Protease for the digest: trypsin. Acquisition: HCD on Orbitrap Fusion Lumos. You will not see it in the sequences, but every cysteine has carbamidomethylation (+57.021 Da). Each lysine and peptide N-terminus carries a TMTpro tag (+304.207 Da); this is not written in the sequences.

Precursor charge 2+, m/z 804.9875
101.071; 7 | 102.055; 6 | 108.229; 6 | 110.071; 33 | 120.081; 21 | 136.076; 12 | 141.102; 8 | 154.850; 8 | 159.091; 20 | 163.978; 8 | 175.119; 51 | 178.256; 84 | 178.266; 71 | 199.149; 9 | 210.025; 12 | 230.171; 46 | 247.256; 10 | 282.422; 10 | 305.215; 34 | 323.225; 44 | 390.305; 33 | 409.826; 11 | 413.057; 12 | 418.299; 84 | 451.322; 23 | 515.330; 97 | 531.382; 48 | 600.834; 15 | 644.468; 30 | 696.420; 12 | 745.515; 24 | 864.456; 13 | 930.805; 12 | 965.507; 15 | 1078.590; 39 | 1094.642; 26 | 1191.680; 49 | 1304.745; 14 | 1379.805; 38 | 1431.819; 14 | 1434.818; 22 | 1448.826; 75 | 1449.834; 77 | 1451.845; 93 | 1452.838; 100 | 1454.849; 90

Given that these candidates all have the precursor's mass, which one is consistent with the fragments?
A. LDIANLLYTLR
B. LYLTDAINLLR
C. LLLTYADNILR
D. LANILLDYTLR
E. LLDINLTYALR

C = LLLTYADNILR. b and y ions matched to peaks: 3 for A, 5 for B, 11 for C, 3 for D and 5 for E.

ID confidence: 99%
Ions assigned: 136.076 Imm-Y, 175.119 y1, 305.215 tag ion, 390.305 a1, 418.299 b1, 515.330 y4, 531.382 b2, 644.468 b3, 745.515 b4, 864.456 y7, 965.507 y8, 1078.590 y9, 1094.642 b7, 1191.680 y10, 1304.745 b9-NH3